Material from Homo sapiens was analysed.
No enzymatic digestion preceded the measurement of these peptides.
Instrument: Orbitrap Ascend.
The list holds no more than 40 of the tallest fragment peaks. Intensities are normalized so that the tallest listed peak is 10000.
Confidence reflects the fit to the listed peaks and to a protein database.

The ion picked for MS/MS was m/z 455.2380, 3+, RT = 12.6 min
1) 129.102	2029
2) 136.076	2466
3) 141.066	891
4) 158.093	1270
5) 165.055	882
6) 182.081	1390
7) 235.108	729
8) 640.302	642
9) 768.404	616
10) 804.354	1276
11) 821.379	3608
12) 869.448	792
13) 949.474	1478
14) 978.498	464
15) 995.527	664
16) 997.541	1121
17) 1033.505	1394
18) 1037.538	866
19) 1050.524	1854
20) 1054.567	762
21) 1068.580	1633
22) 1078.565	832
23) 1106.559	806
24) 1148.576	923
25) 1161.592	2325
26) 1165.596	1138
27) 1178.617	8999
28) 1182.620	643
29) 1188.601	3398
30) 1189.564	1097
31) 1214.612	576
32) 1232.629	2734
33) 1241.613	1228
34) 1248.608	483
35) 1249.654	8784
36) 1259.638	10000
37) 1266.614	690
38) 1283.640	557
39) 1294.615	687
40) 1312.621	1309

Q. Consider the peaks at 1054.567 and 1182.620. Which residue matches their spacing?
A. The peaks are 128.053 apart, matching glutamine (Q) with residue mass 128.059.

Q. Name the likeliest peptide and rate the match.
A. NAKTKPREEQY, probability 0.99

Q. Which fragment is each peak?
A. y9 (1178.617), y10 (1249.654), y6 (821.379), y10-NH3 (1232.629), imm. Y (136.076), y9-NH3 (1161.592), y8 (1050.524), y7 (949.474), y1 (182.081), y6-NH3 (804.354), a2 (158.093), b10-NH3 (1165.596), b9-NH3 (1037.538), b9 (1054.567), b10 (1182.620), internal PREEQ (640.302)

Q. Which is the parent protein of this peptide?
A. Immunoglobulin gamma-1 heavy chain (P0DOX5), residues 288 to 298 (shared; other genes: 2).